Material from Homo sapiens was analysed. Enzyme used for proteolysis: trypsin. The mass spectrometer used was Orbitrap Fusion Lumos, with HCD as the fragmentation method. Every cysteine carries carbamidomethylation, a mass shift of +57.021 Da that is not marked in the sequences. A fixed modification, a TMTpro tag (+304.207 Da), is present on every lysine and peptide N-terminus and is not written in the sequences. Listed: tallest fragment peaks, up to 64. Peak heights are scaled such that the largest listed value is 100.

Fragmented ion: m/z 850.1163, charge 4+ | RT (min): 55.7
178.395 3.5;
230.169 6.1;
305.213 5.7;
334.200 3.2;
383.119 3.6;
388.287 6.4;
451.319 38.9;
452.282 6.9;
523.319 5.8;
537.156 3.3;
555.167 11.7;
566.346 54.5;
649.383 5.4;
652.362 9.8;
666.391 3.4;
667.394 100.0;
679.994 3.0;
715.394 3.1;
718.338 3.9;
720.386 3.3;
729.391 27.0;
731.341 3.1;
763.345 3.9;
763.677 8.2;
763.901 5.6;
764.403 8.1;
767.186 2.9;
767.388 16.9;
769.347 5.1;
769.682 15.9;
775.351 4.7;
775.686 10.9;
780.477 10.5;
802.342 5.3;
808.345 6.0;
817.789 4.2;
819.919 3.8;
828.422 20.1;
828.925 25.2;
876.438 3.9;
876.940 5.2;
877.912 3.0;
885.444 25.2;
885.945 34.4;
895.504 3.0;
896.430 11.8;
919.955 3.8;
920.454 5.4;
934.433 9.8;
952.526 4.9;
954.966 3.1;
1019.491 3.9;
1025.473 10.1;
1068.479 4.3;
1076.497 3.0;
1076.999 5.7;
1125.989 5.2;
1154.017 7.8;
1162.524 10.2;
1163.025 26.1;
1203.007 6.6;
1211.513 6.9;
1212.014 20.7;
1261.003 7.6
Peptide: FAEDEEKS(+79.97)ENS(+79.97)S(+79.97)EDGDITDK (firm, 99%)
Formula: C114[13C]21H215N26[15N]6O62P3
Calculated monoisotopic mass: 3396.4394 Da
Share of listed intensity explained: 64%
Backbone bonds with an ion: 14 of 19
From protein: Nucleolar MIF4G domain-containing protein 1 (NOM1, Q5C9Z4)
Taxon: Homo sapiens
Measured neutral mass: 3396.436 Da
Order not fixed by the main ion series: S8-N10, S11-D14
Annotated peaks:
178.395 3.5 ?;
230.169 6.1 ?;
305.213 5.7 whole tag;
334.200 3.2 y3++;
383.119 3.6 ?;
388.287 6.4 ?;
451.319 38.9 y1;
452.282 6.9 b1;
523.319 5.8 b2;
537.156 3.3 ?;
555.167 11.7 ?;
566.346 54.5 y2;
649.383 5.4 y3-H2O;
652.362 9.8 b3;
666.391 3.4 ?;
667.394 100.0 y3;
679.994 3.0 ?;
715.394 3.1 ?;
718.338 3.9 ?;
720.386 3.3 b7-H2O++;
729.391 27.0 b7++;
731.341 3.1 ?;
763.345 3.9 ?;
763.677 8.2 ?;
763.901 5.6 b8-H3PO4++;
764.403 8.1 b8-H3PO4++ isotope;
767.186 2.9 ?;
767.388 16.9 b4;
769.347 5.1 ?;
769.682 15.9 ?;
775.351 4.7 ?;
775.686 10.9 ?;
780.477 10.5 y4;
802.342 5.3 ?;
808.345 6.0 ?;
817.789 4.2 ?;
819.919 3.8 ?;
828.422 20.1 b9-H3PO4++;
828.925 25.2 b9-H3PO4++ isotope;
876.438 3.9 ?;
876.940 5.2 ?;
877.912 3.0 ?;
885.444 25.2 b10-H3PO4++;
885.945 34.4 b10-H3PO4++ isotope;
895.504 3.0 y5;
896.430 11.8 b5;
919.955 3.8 ?;
920.454 5.4 ?;
934.433 9.8 b10++;
952.526 4.9 y6;
954.966 3.1 ?;
1019.491 3.9 ?;
1025.473 10.1 b6;
1068.479 4.3 ?;
1076.497 3.0 ?;
1076.999 5.7 ?;
1125.989 5.2 ?;
1154.017 7.8 ?;
1162.524 10.2 ?;
1163.025 26.1 ?;
1203.007 6.6 ?;
1211.513 6.9 ?;
1212.014 20.7 ?;
1261.003 7.6 ?